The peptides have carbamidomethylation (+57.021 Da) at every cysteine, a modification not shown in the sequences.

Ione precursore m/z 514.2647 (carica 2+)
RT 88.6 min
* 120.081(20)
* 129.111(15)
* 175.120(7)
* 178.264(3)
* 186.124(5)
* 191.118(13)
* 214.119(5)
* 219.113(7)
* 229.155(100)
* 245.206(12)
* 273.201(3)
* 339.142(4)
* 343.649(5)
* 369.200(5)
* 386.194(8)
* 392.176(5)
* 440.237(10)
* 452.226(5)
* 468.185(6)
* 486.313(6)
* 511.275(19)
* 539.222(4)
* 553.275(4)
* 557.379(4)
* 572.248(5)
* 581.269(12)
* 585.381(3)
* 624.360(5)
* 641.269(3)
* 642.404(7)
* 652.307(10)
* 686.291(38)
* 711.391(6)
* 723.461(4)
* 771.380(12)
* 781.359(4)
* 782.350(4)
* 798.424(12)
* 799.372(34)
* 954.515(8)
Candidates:
#1 FAESHNIPL	95%
Mods: none | Formula: C47H70N12O14 | Monoisotopic mass: 1026.5134 Da | Mass error: +1.4 ppm | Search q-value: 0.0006 | Source protein: phosphoenolpyruvate--protein phosphotransferase (ptsP, Q2K3T0) | Neutral mass: 1026.515 Da
Annotation: imm F = 120.081 | a2 = 191.118 | b2 = 219.113 | y2 = 229.155 | internal-SHN = 339.142 | b6²⁺ = 343.649 | internal-SHNI = 452.226 | internal-ESHN = 468.185 | b5 = 572.248 | b6 = 686.291 | a7 = 771.380 | b7-H2O = 781.359 | b7-NH3 = 782.350 | b7 = 799.372

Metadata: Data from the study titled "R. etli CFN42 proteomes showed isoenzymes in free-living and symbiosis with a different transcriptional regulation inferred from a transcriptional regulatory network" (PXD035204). In terms of species, the sample is from Rhizobium etli CFN 42. Sample details: strain: CFN42; material: free-living cells; setting: free-living culture; time: 6 h growth; medium: minimal medium with ammonium chloride and succinate. Proteins were subjected to digestion with trypsin. These are HCD spectra acquired on LTQ.